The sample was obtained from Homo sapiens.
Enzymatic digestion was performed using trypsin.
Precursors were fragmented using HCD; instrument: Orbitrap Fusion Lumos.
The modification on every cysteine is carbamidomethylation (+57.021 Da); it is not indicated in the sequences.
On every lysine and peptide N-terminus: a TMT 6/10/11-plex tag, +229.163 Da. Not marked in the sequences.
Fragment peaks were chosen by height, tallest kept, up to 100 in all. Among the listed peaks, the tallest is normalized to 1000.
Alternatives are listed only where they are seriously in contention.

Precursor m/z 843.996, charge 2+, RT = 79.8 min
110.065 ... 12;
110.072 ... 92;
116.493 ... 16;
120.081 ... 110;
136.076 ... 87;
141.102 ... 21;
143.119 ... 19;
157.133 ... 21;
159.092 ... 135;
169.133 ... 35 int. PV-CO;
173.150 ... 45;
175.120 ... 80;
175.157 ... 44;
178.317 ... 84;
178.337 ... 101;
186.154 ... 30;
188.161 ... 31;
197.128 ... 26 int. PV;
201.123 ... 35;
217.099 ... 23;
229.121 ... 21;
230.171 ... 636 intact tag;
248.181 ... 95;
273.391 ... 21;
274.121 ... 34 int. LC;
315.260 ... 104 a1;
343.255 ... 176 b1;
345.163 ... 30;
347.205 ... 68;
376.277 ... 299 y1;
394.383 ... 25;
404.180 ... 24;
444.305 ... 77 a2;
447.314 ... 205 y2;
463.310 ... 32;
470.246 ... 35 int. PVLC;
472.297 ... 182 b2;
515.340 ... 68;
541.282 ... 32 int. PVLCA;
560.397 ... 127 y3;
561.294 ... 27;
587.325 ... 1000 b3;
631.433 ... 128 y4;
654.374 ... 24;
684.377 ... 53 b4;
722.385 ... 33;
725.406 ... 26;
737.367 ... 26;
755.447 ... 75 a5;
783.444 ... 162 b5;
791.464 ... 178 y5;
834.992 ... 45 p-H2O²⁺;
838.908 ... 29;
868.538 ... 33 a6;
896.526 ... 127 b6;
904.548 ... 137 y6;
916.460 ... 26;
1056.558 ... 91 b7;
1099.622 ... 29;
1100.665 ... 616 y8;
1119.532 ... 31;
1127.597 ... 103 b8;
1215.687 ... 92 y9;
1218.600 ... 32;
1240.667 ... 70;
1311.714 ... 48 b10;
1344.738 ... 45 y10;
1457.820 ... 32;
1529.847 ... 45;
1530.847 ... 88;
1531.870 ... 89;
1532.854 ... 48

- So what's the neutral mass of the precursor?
  Applying (m/z − 1.00728) × 2 yields 1685.977 Da.

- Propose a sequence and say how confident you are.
  LEDPVLCALAK
ID confidence: confident

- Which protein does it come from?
  Aldo-keto reductase family 1 member C1 (AKR1C1, Q04828), residues 236 to 246 (not unique: other genes encoding it, 3).

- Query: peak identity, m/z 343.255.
  For m/z 343.255, the assignment is b1: the first residue (L), charge 1+.

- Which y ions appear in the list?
  y1, y2, y3, y4, y5, y6, y8, y9 and y10.

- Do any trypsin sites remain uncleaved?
  No.